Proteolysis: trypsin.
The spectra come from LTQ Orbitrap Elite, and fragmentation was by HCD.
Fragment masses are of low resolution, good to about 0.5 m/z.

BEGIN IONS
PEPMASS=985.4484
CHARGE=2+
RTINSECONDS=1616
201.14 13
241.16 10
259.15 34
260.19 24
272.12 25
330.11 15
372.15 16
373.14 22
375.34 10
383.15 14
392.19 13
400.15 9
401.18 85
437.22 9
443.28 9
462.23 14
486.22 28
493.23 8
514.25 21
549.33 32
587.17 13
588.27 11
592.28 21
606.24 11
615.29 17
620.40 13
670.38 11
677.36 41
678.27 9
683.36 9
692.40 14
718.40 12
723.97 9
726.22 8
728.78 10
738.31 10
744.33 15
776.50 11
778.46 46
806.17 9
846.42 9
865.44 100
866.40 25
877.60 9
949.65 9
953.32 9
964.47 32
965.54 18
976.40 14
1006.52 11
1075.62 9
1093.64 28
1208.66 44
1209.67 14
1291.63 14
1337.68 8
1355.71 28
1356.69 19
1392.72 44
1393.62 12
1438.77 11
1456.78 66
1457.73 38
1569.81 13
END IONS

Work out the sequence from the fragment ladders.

The precursor sits at m/z 985.4484 with charge 2+, so the neutral mass is 1968.882 Da.

We read the y series from the C-terminus, starting from water plus a proton (19.018):
y2 260.19: +241.17 = maybe K/Q + L/I; order not shown
y3 375.34: +115.15 = D
y4 462.23: +86.89 = S
y5 549.33: +87.10 = S
y6 620.40: +71.07 = A
y7 677.36: +56.96 = G
y8 778.46: +101.10 = T
y9 865.44: +86.98 = S
y10 964.47: +99.03 = V
y11 1093.64: +129.17 = E
y12 1208.66: +115.02 = D
y13 1355.71: +147.05 = maybe F, or M(+15.99)
y14 1456.78: +101.07 = T
y15 1569.81: +113.03 = L/I
Interval from the last y ion to the full peptide (MH+): 400.08 = a gap, left open

b-ion ladder, read starting at the N-terminus, from a single proton (1.007):
b 272.12: +271.11 = maybe D + R; order not shown
b 401.18: +129.06 = E
b 514.25: +113.07 = L/I
b 615.29: +101.04 = T
b 1006.52: +391.23 = a gap, left open

These steps get as far as (271.11 Da)ELT(147.05 Da)DEVSTGASSD(241.17 Da), leaving the gaps open. L stands for leucine or isoleucine, which have the same mass.

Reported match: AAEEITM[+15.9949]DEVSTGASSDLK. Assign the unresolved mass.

271.11: AAE, 271.117 by calculation
147.05: M[+15.9949], 147.035 by calculation
241.17: LK, 241.179 by calculation
Its calculated mass is 1968.883 Da, and the precursor gives 1968.882.

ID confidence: secure, 99%
Peaks accounted for:
y9 865.44
b4 401.18
y14 1456.78
y8 778.46
y12 1208.66
y7 677.36
y14 M+1 1457.73
y5 549.33
y10 964.47
y13 1355.71
a5 486.22
y11 1093.64
b3 272.12
y9 M+1 866.40
y2 260.19
a4 373.14
b5 514.25
y13 M+1 1356.69
y10 M+1 965.54
b6 615.29
b7-H2O 744.33
precursor-H2O^2+ 976.40
y4 462.23
b4-H2O 383.15
y12 M+1 1209.67
y15 1569.81
y6 620.40
b9 1006.52
y14^2+ 728.78
y3 375.34
y7 M+1 678.27